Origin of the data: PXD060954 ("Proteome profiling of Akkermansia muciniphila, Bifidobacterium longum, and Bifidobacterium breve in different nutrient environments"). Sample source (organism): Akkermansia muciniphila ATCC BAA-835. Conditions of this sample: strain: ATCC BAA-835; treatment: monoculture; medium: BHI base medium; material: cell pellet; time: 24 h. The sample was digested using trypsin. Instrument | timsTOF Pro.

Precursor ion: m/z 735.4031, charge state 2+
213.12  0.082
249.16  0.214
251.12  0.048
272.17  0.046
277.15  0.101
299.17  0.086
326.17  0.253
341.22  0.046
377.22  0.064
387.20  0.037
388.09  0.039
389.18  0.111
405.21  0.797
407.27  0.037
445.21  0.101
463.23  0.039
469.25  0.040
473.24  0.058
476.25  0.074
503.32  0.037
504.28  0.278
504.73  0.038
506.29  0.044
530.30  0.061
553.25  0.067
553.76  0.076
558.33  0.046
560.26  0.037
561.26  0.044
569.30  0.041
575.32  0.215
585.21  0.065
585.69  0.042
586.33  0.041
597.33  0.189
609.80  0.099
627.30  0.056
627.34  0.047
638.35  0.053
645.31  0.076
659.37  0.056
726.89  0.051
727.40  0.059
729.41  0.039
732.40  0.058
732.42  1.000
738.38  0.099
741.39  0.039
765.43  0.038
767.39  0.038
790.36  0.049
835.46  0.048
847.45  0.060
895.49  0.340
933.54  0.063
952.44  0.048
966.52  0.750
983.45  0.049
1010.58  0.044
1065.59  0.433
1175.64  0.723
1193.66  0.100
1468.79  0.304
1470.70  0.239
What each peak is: 407.27 (y3), 732.42 (y6), 895.49 (y7), 966.52 (y8), 1065.59 (y9), 1193.66 (y10), 597.33 (y10^2), 277.15 (b2), 405.21 (b3), 504.28 (b4), 575.32 (b5), 738.38 (b6), 1175.64 (y10-H2O), 387.20 (b3-H2O), 249.16 (a2), 377.22 (a3), 726.89 (precursor-NH3^2), 326.17 (int PVE), 473.24 (int PVEF)
Best hit: YIQVAYPVEFLK
Estimated confidence: very strong
Monoisotopic mass: 1468.7966 Da | Intensity explained: 66% | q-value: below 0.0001 | From protein: Peptidase M60 domain-containing protein (Amuc_0627, B2UPI7) | Protein's organism: Akkermansia muciniphila | Observed mass: 1468.792 Da | Order taken from the database: Y1-I2, P7-E9, F10-K12